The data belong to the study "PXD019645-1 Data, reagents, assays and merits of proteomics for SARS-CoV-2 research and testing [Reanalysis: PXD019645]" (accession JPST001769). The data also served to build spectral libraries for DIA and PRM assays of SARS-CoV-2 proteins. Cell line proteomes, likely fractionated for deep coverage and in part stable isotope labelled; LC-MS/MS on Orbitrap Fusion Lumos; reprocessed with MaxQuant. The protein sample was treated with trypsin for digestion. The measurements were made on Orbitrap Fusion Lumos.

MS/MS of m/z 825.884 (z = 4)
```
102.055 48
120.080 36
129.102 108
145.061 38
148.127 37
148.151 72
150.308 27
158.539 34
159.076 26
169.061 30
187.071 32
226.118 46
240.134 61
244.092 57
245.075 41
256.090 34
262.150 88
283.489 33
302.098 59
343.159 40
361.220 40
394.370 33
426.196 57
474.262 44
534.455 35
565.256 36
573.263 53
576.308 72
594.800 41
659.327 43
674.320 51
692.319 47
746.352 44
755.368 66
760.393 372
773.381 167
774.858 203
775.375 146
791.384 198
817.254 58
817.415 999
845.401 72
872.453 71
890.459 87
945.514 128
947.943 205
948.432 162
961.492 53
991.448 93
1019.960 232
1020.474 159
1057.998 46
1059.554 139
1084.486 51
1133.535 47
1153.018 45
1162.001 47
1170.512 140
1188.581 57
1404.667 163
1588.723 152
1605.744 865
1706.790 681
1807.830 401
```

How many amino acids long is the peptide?
34 amino acid residues.

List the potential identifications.
- EKADFTVVAGDEGSSTTGGSSEENKGPSGSAVSR (very strong, 99%)

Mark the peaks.
102.055 is a1+, 120.080 is imm. F, 145.061 is int GS, 159.076 is int TG, 187.071 is int AD, 240.134 is b2-H2O+, 244.092 is int EN, 245.075 is int DE, 262.150 is y2+, 302.098 is int GDE, 343.159 is int VAGD, 361.220 is y3+, 426.196 is b4-H2O+, 573.263 is b5-H2O+, 576.308 is y6+, 594.800 is y12++, 659.327 is y13++, 674.320 is b6-H2O+, 692.319 is b6+, 746.352 is y15++, 760.393 is y8+, 773.381 is b7-H2O+, 774.858 is y16++, 791.384 is b7+, 817.415 is y9+, 845.401 is y18-NH3++, 872.453 is b8-H2O+, 890.459 is b8+, 945.514 is y10+, 947.943 is y20++, 961.492 is b9+, 991.448 is y21++, 1019.960 is y22++, 1059.554 is y11+, 1084.486 is y23++, 1133.535 is b11+, 1162.001 is y25-NH3++, 1170.512 is y25++, 1188.581 is y12+, 1404.667 is y14+, 1588.723 is y17-NH3+, 1605.744 is y17+, 1706.790 is y18+, 1807.830 is y19+

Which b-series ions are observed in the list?
b6, b7, b8, b9 and b11.

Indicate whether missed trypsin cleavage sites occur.
Missed cleavage count: 2; located after K2 and K25.

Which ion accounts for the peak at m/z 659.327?
Identity of m/z 659.327: y13++ - the last 13 residues (EENKGPSGSAVSR), charge 2+.

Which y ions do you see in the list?
y2, y3, y6, y8, y9, y10, y11, y12, y13, y14, y15, y16, y17, y18, y19, y20, y21, y22, y23 and y25.